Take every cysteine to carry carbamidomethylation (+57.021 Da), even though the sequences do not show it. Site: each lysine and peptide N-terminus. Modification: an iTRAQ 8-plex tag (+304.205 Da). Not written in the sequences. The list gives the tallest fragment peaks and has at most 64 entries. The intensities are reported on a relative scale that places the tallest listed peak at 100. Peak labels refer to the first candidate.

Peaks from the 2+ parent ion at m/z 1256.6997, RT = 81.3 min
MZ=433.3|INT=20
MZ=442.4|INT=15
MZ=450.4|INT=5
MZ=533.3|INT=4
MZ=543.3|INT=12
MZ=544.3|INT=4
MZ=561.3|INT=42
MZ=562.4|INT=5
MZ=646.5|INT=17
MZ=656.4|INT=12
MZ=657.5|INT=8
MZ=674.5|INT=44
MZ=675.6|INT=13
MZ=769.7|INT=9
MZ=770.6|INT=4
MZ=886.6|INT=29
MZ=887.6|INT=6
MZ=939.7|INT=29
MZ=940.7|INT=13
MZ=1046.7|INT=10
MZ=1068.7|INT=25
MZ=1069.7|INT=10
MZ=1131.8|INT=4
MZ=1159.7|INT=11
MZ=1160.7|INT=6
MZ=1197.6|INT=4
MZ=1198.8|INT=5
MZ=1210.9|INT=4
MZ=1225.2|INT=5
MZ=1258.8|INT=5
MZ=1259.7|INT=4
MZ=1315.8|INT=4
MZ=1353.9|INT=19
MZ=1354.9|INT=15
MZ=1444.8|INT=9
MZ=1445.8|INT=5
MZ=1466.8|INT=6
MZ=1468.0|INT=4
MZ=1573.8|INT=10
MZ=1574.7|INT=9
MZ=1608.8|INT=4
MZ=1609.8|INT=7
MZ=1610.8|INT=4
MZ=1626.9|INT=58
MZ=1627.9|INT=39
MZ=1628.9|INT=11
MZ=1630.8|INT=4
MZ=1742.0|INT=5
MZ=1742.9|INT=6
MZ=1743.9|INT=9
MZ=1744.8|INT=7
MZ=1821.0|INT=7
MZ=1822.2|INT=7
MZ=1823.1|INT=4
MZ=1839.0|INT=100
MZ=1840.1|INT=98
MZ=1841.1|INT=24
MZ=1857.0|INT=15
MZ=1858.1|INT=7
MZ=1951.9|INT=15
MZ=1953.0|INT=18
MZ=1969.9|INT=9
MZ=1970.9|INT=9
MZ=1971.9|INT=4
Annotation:
433.3,b1
442.4,y4
533.3,a2
543.3,y5 or b2-18
561.3,b2
562.4,b2 M+1
646.5,a3
656.4,y6 or b3-18
674.5,b3
675.6,b3 M+1
769.7,y7
770.6,y7 M+1
886.6,b5
887.6,b5 M+1
939.7,y9
940.7,y9 M+1
1046.7,b6
1068.7,y10
1069.7,y10 M+1
1131.8,a7
1159.7,b7
1160.7,b7 M+1
1197.6,y11
1258.8,b8
1259.7,b8 M+1
1315.8,b9
1353.9,y13
1354.9,y13 M+1
1444.8,b10
1445.8,b10 M+1
1466.8,y14
1468.0,y14 M+1
1573.8,b11
1574.7,b11 M+1
1608.8,y15-18
1626.9,y15
1627.9,y15 M+1
1630.8,b12
1742.0,y16
1742.9,y16 M+1
1743.9,b13
1744.8,b13 M+1
1821.0,y17-18
1822.2,y17-18 M+1
1839.0,y17
1840.1,y17 M+1
1857.0,b14
1858.1,b14 M+1
Leading candidate: QQLPDCIVGEEGLILTPLGR
Confidence: 0.90
Other possibilities: none in contention
Modifications: only the fixed ones
Formula: C103[13C]7H186N29[15N]O34S
Mass error: +7.0 ppm
Share of listed intensity explained: 86%
Backbone bonds with an ion: 15 of 19
From protein: Sphingomyelin phosphodiesterase 4 (Smpd4, A0A8I6B4V4)
Protein positions: 680-699

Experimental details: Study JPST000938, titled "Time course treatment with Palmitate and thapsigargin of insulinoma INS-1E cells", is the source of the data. Taxonomy: Rattus rattus. The sample: material: INS-1E insulinoma cells; strain: INS-1E. The proteins had been digested by trypsin. Mass spectrometer LTQ Orbitrap Velos, fragmentation CID. Fragment tolerance: 0.5 m/z.